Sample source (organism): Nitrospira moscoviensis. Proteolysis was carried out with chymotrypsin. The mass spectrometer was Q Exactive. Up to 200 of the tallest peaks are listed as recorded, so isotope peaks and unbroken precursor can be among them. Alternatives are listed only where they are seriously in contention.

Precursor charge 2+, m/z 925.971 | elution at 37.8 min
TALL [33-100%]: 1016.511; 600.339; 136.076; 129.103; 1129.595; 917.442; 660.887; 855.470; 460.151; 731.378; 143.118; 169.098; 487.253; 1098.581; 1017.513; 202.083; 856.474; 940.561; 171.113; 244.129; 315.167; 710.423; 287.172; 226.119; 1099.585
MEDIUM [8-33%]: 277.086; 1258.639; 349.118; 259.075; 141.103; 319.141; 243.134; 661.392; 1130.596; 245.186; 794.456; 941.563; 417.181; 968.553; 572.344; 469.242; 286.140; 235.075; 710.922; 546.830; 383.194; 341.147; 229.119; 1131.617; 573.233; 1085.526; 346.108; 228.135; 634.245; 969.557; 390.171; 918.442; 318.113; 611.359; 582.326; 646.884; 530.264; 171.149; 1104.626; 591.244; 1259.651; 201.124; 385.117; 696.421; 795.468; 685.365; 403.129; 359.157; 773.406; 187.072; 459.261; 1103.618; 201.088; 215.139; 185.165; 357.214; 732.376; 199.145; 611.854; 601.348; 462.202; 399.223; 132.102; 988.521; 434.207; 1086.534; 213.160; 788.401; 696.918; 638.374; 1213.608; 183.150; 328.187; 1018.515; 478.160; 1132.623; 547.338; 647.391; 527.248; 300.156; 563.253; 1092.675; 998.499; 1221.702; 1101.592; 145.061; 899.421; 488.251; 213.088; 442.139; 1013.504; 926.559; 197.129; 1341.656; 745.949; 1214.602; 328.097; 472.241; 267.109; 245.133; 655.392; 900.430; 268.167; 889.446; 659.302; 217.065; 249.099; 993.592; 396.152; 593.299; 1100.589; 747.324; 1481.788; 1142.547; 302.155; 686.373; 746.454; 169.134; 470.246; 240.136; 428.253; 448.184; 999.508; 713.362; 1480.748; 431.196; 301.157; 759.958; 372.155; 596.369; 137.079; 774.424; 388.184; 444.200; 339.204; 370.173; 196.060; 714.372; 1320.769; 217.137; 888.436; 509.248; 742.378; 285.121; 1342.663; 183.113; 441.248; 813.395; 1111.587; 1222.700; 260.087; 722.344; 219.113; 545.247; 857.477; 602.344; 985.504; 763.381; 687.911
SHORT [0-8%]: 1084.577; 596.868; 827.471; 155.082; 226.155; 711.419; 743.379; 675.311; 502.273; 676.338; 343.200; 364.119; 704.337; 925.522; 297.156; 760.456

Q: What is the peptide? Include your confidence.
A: KDGSVIMGEVIEM[Oxidation]SGGLL, 0.99

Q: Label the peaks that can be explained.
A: 132.102 = y1, 202.083 = internal-SGG, 226.119 = b2-H2O, 228.135 = internal-GGL, 244.129 = b2, 245.133 = b2 M+1, 245.186 = y2, 260.087 = internal-DGS, 286.140 = internal-GEV, 302.155 = internal-IMG, 315.167 = internal-SGGL, 318.113 = internal-MGE, 346.108 = internal-EM[Oxidation]S-H2O, 349.118 = internal-M[Oxidation]SGG, 357.214 = internal-GSVI, 359.157 = internal-DGSV, 364.119 = internal-EM[Oxidation]S, 370.173 = b4-H2O, 388.184 = b4, 390.171 = internal-IEM[Oxidation], 399.223 = internal-GEVI, 417.181 = internal-MGEV, 428.253 = y5-H2O, 431.196 = internal-IMGE, 459.261 = a5, 469.242 = b5-H2O, 470.246 = b5-H2O M+1, 487.253 = b5, 572.344 = a6, 582.326 = b6-H2O, 593.299 = y6, 600.339 = b6, 704.337 = y7-H2O, 713.362 = b7-H2O, 722.344 = y7, 731.378 = b7, 732.376 = b7 M+1, 788.401 = b8, 889.446 = a9, 917.442 = b9, 918.442 = b9 M+1, 988.521 = a10, 998.499 = b10-H2O, 999.508 = b10-H2O M+1, 1016.511 = b10, 1017.513 = b10 M+1, 1018.515 = b10 M+2, 1111.587 = b11-H2O, 1129.595 = b11, 1130.596 = b11 M+1, 1258.639 = b12, 1259.651 = b12 M+1